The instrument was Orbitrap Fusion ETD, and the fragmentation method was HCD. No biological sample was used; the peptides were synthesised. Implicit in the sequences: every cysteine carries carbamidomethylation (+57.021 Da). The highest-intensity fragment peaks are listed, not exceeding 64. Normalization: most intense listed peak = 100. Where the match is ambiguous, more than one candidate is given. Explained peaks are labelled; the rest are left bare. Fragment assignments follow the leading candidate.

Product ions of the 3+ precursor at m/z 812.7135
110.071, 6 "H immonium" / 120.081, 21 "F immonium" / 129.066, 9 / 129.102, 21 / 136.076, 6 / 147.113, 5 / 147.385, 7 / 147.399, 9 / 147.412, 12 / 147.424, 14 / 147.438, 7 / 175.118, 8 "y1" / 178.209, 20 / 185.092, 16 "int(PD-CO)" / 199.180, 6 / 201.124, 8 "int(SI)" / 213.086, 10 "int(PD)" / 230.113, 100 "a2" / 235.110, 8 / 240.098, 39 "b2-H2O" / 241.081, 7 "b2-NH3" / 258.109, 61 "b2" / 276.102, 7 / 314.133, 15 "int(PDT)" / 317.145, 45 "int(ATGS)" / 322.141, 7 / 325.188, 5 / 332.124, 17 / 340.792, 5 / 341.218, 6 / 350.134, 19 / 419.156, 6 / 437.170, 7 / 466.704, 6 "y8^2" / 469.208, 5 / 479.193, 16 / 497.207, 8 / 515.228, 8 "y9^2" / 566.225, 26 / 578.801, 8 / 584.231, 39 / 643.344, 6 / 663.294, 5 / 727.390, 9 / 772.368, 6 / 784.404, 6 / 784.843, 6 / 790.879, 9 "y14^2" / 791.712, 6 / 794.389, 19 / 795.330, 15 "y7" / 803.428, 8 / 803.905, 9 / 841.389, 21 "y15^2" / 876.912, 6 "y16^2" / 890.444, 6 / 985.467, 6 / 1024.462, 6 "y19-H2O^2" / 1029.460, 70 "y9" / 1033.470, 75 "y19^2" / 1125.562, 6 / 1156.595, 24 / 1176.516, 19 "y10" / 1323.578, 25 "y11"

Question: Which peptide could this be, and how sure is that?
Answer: EQIPDTATGSIFFPHCNSASTR, firm

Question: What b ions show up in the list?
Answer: b2.